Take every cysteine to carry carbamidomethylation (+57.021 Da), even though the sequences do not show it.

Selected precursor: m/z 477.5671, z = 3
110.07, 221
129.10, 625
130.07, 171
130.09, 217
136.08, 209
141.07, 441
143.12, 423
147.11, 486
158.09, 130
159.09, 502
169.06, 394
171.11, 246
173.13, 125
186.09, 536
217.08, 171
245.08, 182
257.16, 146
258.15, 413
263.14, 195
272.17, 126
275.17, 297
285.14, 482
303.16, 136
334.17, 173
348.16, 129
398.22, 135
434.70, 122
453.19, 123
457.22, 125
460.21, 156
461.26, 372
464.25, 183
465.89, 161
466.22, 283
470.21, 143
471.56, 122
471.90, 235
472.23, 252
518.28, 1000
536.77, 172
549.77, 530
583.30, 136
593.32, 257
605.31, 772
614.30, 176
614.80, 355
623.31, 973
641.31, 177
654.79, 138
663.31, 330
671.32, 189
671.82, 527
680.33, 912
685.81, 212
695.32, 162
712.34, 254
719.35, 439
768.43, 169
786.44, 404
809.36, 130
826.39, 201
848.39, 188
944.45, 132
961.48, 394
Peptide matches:
#1 ANFHLENSGWQK (confidence 99%)
Theoretical neutral mass: 1429.6739 Da
Mass error: +3.9 ppm
Matched intensity: 72%
Bonds covered: 11 of 11
From protein: Plastin-3 (PLS3, P13797)
Taxon: Homo sapiens
Observed mass: 1429.679 Da
Residues the ladder does not order: none
Fragment matches:
Imm-H 110.07
y1-H2O 129.10
y1-NH3 130.09
y1 147.11
a2 158.09
Imm-W 159.09
b2-NH3 169.06
b2 186.09
y2-H2O 257.16
y2-NH3 258.15
y2 275.17
FH internal 285.14
y5++ 303.16
b6-NH3++ 348.16
FHL internal 398.22
b4-NH3 453.19
b8++ 457.22
y3 461.26
b4 470.21
p-H2O+++ 471.56
p-NH3+++ 471.90
p-NH3+++ 13C 472.23
y4 518.28
y9++ 549.77
b5 583.30
y5 605.31
y10-H2O++ 614.30
y10-NH3++ 614.80
y10++ 623.31
y11-H2O++ 671.32
y11-NH3++ 671.82
y11++ 680.33
b6-NH3 695.32
b6 712.34
y6 719.35
b7-NH3 809.36
b7 826.39
y7 848.39
y8-NH3 944.45
y8 961.48

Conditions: The origin of the sample is Homo sapiens. Dissociation method: HCD.